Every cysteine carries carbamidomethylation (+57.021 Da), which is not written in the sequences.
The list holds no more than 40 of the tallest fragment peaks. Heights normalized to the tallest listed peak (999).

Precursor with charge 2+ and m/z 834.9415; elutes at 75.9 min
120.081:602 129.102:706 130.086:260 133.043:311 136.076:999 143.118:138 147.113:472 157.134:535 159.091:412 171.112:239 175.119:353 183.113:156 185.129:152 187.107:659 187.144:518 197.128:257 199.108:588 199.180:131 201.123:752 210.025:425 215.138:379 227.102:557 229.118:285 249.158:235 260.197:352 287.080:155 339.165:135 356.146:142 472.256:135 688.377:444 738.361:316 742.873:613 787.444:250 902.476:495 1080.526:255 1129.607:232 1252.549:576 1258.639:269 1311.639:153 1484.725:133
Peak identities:
y1	147.113
y2	260.197
y6	688.377
y7	787.444
y8	902.476
y10	1129.607
y11	1258.639
y13	1484.725
y13^2	742.873
b2	185.129
y1-H2O	129.102
y1-NH3	130.086
a2	157.134
Peptide: AIPEENLDVADLEIK, almost certain, 99%
Precursor mass error: +4.0 ppm
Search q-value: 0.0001
Observed mass: 1667.868 Da
Stretches of unproven order: A1-I2, P3-E4, N6-L7, A10-E13

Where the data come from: Proteins co-extracted from frozen feces (Qiagen AllPrep, APP buffer precipitation); 1 µg run into one SDS gel band, in-gel reduction, alkylation and trypsin digestion; nanoLC-MS/MS with a 120 min gradient on a Q Exactive HF, data-dependent top-10. Protease used: trypsin. The measurements were made on Q Exactive HF.